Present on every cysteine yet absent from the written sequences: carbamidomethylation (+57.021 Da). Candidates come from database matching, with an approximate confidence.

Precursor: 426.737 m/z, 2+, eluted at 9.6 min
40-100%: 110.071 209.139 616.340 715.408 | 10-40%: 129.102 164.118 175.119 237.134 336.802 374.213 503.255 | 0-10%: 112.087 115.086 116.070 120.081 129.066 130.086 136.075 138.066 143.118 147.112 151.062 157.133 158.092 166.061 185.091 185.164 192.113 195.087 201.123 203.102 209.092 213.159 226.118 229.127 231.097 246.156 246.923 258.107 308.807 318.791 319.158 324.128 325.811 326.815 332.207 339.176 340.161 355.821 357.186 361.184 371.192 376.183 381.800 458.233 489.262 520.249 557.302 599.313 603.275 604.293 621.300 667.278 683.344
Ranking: {"HVLEQAR": "99%"}
Modifications: none
Formula: C36H61N13O11
Backbone bonds with an ion: 6 of 6
Observed mass: 851.459 Da
Identified fragments: {"110.07": "immonium H", "616.34": "y5", "209.14": "a2", "715.41": "y6", "237.13": "b2", "175.12": "y1", "503.26": "y4", "374.21": "y3", "158.09": "y1-17", "332.21": "b3-18", "599.31": "y5-17", "371.19": "LEQ internal", "185.16": "VL-28 internal", "357.19": "y3-17", "112.09": "immonium R-17", "229.13": "y2-17", "258.11": "EQ internal", "213.16": "VL internal", "246.16": "y2"}

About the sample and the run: Protease: trypsin. Spectra from Q Exactive, fragmentation method HCD.